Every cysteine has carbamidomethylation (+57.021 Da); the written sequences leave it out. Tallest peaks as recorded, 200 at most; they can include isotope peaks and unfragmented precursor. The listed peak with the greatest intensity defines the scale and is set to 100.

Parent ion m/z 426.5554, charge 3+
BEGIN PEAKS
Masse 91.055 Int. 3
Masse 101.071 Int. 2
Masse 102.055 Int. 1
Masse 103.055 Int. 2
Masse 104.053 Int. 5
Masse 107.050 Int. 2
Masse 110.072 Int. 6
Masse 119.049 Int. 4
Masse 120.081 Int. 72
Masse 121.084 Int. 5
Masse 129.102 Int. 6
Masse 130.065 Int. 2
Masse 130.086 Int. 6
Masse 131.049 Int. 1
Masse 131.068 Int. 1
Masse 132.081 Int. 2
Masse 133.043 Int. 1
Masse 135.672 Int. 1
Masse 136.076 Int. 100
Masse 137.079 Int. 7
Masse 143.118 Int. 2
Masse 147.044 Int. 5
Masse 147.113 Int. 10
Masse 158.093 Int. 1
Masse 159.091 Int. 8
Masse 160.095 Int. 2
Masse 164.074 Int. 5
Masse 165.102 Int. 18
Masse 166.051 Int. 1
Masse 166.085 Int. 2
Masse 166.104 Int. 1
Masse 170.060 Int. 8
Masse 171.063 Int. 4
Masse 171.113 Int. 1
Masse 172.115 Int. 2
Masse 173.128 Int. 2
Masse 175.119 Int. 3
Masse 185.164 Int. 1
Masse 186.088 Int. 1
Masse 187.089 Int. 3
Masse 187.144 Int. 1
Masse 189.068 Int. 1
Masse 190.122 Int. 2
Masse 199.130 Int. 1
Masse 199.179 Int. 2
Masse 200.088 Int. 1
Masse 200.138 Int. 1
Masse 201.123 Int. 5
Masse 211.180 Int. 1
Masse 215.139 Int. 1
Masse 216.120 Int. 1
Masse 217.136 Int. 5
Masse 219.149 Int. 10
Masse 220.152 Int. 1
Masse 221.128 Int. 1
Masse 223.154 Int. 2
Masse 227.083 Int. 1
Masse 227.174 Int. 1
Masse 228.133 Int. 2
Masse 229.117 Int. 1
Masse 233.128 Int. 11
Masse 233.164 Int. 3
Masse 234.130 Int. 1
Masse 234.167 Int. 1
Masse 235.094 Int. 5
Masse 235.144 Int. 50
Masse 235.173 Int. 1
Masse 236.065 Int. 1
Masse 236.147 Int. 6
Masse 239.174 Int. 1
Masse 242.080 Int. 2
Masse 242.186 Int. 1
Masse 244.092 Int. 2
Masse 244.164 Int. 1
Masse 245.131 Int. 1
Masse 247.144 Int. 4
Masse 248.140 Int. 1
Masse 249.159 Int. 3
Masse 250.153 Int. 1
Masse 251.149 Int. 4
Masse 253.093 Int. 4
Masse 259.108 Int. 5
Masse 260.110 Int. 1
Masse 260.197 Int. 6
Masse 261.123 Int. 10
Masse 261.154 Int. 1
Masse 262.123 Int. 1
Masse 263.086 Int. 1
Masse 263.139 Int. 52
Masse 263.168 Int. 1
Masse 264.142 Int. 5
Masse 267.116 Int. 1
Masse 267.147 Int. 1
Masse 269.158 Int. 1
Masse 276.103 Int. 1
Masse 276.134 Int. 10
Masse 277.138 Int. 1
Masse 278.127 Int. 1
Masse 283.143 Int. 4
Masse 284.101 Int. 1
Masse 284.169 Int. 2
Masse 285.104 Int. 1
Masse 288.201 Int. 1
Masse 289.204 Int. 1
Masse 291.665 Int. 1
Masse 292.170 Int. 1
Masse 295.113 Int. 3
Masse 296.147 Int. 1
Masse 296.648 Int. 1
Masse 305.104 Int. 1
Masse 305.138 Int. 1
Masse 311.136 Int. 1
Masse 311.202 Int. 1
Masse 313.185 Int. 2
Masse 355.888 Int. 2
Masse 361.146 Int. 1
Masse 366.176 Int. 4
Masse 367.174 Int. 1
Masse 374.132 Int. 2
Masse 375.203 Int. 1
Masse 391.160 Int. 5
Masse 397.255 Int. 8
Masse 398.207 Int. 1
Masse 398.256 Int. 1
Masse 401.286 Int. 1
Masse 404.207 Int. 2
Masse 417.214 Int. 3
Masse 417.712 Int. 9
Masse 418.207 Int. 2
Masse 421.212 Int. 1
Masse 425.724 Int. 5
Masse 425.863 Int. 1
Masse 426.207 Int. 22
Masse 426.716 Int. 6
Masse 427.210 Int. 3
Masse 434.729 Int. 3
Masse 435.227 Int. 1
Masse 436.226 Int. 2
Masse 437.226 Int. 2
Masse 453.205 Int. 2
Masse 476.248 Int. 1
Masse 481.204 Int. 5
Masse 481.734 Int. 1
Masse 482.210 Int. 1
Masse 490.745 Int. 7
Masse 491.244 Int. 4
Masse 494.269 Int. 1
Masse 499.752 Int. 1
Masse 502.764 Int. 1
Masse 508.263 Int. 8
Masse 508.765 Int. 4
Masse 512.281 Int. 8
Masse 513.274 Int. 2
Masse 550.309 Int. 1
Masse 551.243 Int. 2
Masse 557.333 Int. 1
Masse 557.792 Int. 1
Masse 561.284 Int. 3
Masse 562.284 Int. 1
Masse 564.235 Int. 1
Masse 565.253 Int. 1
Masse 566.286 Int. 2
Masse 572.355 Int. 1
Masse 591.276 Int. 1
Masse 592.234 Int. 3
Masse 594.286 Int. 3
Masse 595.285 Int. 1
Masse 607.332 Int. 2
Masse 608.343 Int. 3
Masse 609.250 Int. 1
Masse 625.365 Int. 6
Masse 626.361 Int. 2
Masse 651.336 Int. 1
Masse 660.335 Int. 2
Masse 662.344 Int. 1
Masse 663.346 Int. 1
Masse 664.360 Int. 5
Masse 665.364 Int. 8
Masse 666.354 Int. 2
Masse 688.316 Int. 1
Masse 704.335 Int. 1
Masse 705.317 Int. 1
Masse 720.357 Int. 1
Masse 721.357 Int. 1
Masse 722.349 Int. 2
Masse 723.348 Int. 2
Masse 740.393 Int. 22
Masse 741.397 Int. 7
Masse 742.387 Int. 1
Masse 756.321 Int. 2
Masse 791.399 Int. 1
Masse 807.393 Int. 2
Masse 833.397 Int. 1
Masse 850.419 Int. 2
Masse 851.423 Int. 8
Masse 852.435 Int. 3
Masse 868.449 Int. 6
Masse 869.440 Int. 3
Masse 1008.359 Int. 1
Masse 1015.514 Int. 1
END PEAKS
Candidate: YVFQDIDHLK (99%)
Theoretical neutral mass: 1276.6452 Da | Explained intensity: 61% | Backbone bonds with an ion: 9 of 9 | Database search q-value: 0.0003 | Protein: Eukaryotic translation initiation factor 3 subunit M (PSYICH_LOCUS14216, A0A9P0DCH6) | Protein's organism: Psylliodes chrysocephalus
Fragment assignments: 147.11 = y1, 260.20 = y2, 397.26 = y3, 199.13 = y3^2+, 512.28 = y4, 625.37 = y5, 313.19 = y5^2+, 740.39 = y6, 868.45 = y7, 434.73 = y7^2+, 1015.51 = y8, 508.26 = y8^2+, 557.79 = y9^2+, 263.14 = b2, 129.10 = y1-H2O, 130.09 = y1-NH3, 242.19 = y2-H2O, 494.27 = y4-H2O, 608.34 = y5-NH3, 851.42 = y7-NH3, 499.75 = y8-NH3^2+, 245.13 = b2-H2O, 235.14 = a2, 201.12 = internal-DI-CO, 219.15 = internal-VF-CO, 223.15 = internal-HL-CO, 229.12 = internal-DI, 244.09 = internal-QD, 247.14 = internal-VF, 248.14 = internal-FQ-CO, 251.15 = internal-HL, 253.09 = internal-DH, 276.13 = internal-FQ, 366.18 = internal-IDH, 375.20 = internal-VFQ, 391.16 = internal-FQD, 481.20 = internal-DIDH, 101.07 = immonium Q, 110.07 = immonium H, 120.08 = immonium F, 136.08 = immonium Y, 121.08 = immonium F isotope, 137.08 = immonium Y isotope, 220.15 = internal-VF-CO isotope, 236.15 = a2 isotope, 264.14 = b2 isotope, 277.14 = internal-FQ isotope, 398.26 = y3 isotope, 435.23 = y7^2+ isotope, 482.21 = internal-DIDH isotope, 508.77 = y8^2+ isotope, 741.40 = y6 isotope

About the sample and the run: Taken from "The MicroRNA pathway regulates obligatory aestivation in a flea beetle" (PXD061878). Species of origin: Psylliodes chrysocephalus. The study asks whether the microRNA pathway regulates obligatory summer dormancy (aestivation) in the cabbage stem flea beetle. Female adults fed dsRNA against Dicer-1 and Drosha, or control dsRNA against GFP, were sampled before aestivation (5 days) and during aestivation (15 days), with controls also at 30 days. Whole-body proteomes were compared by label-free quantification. Recorded for this sample: material: whole body, adult females (pool of 4). Protein cleavage by trypsin. Setup: Q Exactive, HCD.